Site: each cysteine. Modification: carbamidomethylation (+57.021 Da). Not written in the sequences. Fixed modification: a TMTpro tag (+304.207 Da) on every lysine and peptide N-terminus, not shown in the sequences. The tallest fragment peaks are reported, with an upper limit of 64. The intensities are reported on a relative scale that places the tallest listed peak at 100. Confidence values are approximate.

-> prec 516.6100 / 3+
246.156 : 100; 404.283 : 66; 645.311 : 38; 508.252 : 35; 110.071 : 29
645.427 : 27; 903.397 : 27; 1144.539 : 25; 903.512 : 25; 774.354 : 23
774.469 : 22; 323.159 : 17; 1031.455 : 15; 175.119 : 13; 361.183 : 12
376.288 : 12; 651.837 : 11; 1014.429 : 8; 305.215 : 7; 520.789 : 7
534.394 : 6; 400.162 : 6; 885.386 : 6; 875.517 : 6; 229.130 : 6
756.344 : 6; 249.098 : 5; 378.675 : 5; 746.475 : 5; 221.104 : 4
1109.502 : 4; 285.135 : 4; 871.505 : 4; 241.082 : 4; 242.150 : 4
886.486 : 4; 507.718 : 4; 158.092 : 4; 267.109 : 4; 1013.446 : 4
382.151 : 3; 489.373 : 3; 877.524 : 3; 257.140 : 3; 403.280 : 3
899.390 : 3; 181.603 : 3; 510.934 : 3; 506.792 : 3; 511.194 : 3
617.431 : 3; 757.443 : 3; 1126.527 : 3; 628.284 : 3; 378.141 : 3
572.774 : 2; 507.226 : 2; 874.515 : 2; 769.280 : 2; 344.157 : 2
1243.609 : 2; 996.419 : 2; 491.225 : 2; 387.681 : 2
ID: VLQEEHFDAR
Match probability: 99%
PTMs: only the fixed ones | Error: +1.1 ppm | Share of listed intensity explained: 92% | Bond coverage: 9 of 9 | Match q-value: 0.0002 | Precursor neutral mass: 1546.808 Da
Labelled peaks:
246.156 : 100 = y2; 404.283 : 66 = b1; 645.311 : 38 = y5; 508.252 : 35 = y4; 110.071 : 29 = immonium H
645.427 : 27 = b3; 903.397 : 27 = y7; 1144.539 : 25 = y9; 903.512 : 25 = b5; 774.354 : 23 = y6
774.469 : 22 = b4; 323.159 : 17 = y5++; 1031.455 : 15 = y8; 175.119 : 13 = y1; 361.183 : 12 = y3
376.288 : 12 = a1; 651.837 : 11 = b8++; 1014.429 : 8 = y8-NH3; 305.215 : 7 = cleaved tag; 520.789 : 7 = b6++
534.394 : 6 = ?; 400.162 : 6 = int. HFD; 885.386 : 6 = y7-H2O; 875.517 : 6 = a5; 229.130 : 6 = y2-NH3
756.344 : 6 = y6-H2O; 249.098 : 5 = int. EH-H2O; 378.675 : 5 = y6-H2O++; 746.475 : 5 = a4; 221.104 : 4 = ?
1109.502 : 4 = ?; 285.135 : 4 = int. HF; 871.505 : 4 = ?; 241.082 : 4 = ?; 242.150 : 4 = int. LQ
886.486 : 4 = b5-NH3; 507.718 : 4 = y8-NH3++; 158.092 : 4 = y1-NH3; 267.109 : 4 = int. EH; 1013.446 : 4 = y8-H2O
382.151 : 3 = ?; 489.373 : 3 = a2; 877.524 : 3 = ?; 257.140 : 3 = int. HF-CO; 403.280 : 3 = ?
899.390 : 3 = ?; 181.603 : 3 = ?; 510.934 : 3 = precursor-NH3+++; 506.792 : 3 = ?; 511.194 : 3 = ?
617.431 : 3 = a3; 757.443 : 3 = b4-NH3; 1126.527 : 3 = y9-H2O; 628.284 : 3 = y5-NH3; 378.141 : 3 = ?
572.774 : 2 = y9++; 507.226 : 2 = y8-H2O++; 874.515 : 2 = ?; 769.280 : 2 = ?; 344.157 : 2 = y3-NH3
1243.609 : 2 = ?; 996.419 : 2 = ?; 491.225 : 2 = y4-NH3; 387.681 : 2 = y6++

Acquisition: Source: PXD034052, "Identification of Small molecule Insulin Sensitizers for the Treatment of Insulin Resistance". This sample is of Mus musculus origin. Conditions of this sample: multiplex: pooled TMTpro-16plex channels of mixed experimental conditions. The digestion used trypsin. The spectra come from Orbitrap Eclipse, and fragmentation was by HCD.